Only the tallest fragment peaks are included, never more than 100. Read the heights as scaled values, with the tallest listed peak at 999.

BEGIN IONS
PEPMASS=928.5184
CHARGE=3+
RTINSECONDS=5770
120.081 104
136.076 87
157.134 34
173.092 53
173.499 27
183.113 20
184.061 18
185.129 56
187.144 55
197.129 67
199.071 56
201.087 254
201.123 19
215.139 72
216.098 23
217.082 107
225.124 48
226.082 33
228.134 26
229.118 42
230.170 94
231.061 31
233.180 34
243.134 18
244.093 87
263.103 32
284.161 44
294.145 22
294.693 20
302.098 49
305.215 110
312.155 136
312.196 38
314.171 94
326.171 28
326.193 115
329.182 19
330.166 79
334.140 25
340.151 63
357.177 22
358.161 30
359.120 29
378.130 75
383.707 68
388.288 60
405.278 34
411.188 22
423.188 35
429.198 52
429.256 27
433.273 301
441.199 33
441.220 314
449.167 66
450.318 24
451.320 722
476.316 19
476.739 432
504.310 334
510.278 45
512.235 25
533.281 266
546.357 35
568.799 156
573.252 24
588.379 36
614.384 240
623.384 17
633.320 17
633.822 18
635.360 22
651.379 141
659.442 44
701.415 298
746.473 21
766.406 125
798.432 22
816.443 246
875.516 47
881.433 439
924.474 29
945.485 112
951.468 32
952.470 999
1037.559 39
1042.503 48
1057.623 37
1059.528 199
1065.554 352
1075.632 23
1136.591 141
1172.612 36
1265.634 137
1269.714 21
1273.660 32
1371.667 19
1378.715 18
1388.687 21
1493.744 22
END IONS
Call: [+304.2071]-QLLSELSYIYPIDLNEHK[+304.2071]
Confidence: 99%
Mods: a TMTpro tag on the N-terminus and a TMTpro tag on K18; Molecular formula: C116[13C]14H205N25[15N]4O37; Calculated monoisotopic mass: 2782.5402 Da; Error: -2.5 ppm; Intensity explained: 16%; Precursor neutral mass: 2782.533 Da; Order not fixed by the main ion series: L6-S7, Y8-Y10, P11-E16
Fragment assignments: 136.076 -> Y immonium, 294.693 -> y2²⁺, 305.215 -> whole tag, 405.278 -> a1, 433.273 -> b1, 451.320 -> y1, 546.357 -> b2, 588.379 -> y2, 635.360 -> y8²⁺, 659.442 -> b3, 746.473 -> b4, 875.516 -> b5, 1057.623 -> b7-H2O, 1075.632 -> b7, 1269.714 -> y8

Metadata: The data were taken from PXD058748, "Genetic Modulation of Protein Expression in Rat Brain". Taxon: Rattus norvegicus. The sample: material: whole brain. Proteins were cut into peptides with trypsin. MS2 spectra: HCD, acquired on Orbitrap Fusion.